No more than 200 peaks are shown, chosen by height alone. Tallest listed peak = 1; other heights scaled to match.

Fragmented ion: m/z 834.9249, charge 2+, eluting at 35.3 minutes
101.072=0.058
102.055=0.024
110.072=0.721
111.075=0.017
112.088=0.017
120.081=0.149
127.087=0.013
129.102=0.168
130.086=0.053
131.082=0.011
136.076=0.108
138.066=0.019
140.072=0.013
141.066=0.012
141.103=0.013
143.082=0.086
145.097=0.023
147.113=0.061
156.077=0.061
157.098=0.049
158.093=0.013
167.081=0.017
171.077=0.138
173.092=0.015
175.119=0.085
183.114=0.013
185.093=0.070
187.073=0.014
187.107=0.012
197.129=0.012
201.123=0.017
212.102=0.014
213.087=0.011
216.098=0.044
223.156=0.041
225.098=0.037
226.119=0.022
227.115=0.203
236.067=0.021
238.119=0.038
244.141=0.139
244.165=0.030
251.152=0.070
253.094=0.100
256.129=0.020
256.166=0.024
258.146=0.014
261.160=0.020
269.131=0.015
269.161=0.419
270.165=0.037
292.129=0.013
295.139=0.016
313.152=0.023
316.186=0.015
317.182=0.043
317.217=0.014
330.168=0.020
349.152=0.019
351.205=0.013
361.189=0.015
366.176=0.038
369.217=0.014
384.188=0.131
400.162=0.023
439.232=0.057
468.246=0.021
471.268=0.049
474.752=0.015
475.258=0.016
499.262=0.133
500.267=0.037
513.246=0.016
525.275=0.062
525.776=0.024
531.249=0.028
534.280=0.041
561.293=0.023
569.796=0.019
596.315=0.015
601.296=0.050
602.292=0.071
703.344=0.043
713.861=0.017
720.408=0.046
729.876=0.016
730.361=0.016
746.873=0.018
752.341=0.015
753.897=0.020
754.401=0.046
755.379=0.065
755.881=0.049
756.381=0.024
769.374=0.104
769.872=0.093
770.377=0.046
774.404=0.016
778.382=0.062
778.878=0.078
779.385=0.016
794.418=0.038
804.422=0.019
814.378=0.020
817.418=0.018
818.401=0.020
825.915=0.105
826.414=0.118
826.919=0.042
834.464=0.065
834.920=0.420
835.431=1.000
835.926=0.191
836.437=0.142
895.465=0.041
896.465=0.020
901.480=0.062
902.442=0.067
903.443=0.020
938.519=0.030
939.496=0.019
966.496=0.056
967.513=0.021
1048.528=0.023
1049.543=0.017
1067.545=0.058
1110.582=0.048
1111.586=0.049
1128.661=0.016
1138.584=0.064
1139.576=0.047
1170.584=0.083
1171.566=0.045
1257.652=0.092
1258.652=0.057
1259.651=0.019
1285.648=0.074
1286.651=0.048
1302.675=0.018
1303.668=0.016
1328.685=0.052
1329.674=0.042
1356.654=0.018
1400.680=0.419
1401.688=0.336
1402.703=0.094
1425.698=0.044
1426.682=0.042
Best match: SRPSAPPTTATAFDHL, 0.99
Modifications: none | Theoretical neutral mass: 1667.8267 Da | Mass error: +5.1 ppm | Matched intensity: 57% | Backbone bonds with an ion: 11 of 15 | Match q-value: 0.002 | From protein: Paired box protein Pax-8 (PAX8, Q06710) | Organism: Homo sapiens | Neutral mass: 1667.835 Da | Peptide ends: one end was not made by the enzyme | Stretches of unproven order: S1-R2, P3-A5, P7-T8
Labelled peaks:
m/z 110.072: immonium H
m/z 111.075: immonium H isotope
m/z 112.088: immonium R-NH3
m/z 120.081: immonium F
m/z 145.097: internal TA-CO
m/z 157.098: internal PS-CO
m/z 167.081: internal PS-H2O
m/z 173.092: internal TA
m/z 185.093: internal PS
m/z 225.098: internal DH-CO
m/z 227.115: b(2)-NH3
m/z 238.119: internal PSA-H2O
m/z 244.141: b(2)
m/z 251.152: y(2)-H2O
m/z 253.094: internal DH
m/z 256.129: internal PSA
m/z 269.161: y(2)
m/z 270.165: y(2) isotope
m/z 366.176: y(3)-H2O
m/z 384.188: y(3)
m/z 400.162: internal FDH
m/z 439.232: b(9)-H2O++
m/z 468.246: internal PPTTA
m/z 471.268: a(5)
m/z 474.752: b(10)-H2O++
m/z 475.258: b(10)-H2O++ isotope
m/z 499.262: b(5)
m/z 500.267: b(5) isotope
m/z 513.246: y(4)-H2O
m/z 525.275: b(11)-H2O++
m/z 525.776: b(11)-H2O++ isotope
m/z 531.249: y(4)
m/z 534.280: b(11)++
m/z 569.796: b(12)++
m/z 596.315: b(6)
m/z 602.292: y(5)
m/z 703.344: y(6)
m/z 769.374: b(15)++
m/z 769.872: b(15)++ isotope
m/z 770.377: b(15)++ 2nd isotope
m/z 794.418: b(8)
m/z 825.915: prec-H2O++
m/z 826.414: prec-NH3++
m/z 826.919: prec-NH3++ isotope
m/z 834.920: prec++
m/z 895.465: b(9)
m/z 896.465: b(9) isotope
m/z 966.496: b(10)
m/z 1067.545: b(11)
m/z 1138.584: b(12)
m/z 1170.584: y(11)
m/z 1257.652: a(13)
m/z 1258.652: a(13) isotope
m/z 1259.651: a(13) 2nd isotope
m/z 1285.648: b(13)
m/z 1286.651: b(13) isotope
m/z 1400.680: b(14)
m/z 1401.688: b(14) isotope
m/z 1402.703: b(14) 2nd isotope
m/z 1425.698: y(14)

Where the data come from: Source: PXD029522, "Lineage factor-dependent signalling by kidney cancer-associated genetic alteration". Source organism: Homo sapiens. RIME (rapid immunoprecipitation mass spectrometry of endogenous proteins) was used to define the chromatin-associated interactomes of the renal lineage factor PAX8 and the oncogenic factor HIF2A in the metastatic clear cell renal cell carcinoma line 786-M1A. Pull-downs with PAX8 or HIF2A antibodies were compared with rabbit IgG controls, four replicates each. Proteolytic enzyme: trypsin. Fragment spectra were generated by HCD and measured on Q Exactive.